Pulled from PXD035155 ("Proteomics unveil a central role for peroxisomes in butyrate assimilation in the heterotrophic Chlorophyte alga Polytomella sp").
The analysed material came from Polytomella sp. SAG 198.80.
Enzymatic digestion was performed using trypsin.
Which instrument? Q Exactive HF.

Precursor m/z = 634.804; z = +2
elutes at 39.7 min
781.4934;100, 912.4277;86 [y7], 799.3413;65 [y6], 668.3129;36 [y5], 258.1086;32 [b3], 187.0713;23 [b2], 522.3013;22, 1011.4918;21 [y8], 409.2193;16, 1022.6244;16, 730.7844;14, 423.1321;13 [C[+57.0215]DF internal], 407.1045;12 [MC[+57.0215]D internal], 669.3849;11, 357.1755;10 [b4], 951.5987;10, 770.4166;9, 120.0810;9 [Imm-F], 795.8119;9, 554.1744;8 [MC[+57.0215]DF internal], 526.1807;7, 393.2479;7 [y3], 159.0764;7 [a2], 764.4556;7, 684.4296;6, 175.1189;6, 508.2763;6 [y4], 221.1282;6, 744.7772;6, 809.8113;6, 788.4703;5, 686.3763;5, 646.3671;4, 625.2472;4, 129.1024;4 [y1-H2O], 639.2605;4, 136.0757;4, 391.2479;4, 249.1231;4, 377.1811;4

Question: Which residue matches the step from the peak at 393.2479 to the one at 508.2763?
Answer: A residue mass of 115.0269, that of aspartate (D), matches the observed gap of 115.0284.

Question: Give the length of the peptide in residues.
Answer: Residues: 11.

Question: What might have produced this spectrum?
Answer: {"DAAVIMC[+57.0215]DFVK": "99%"}

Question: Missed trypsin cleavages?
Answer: No, none.

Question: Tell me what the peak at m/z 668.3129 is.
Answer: What appears at m/z 668.3129 is y5, namely the last 5 residues (CDFVK), charge 1+.

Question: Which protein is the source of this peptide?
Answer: diaminopimelate decarboxylase (PPAR00522_LOCUS563, A0A7S0UMD3, Polytomella parva), residues 263 to 273 (other genes whose proteins hold it: 1).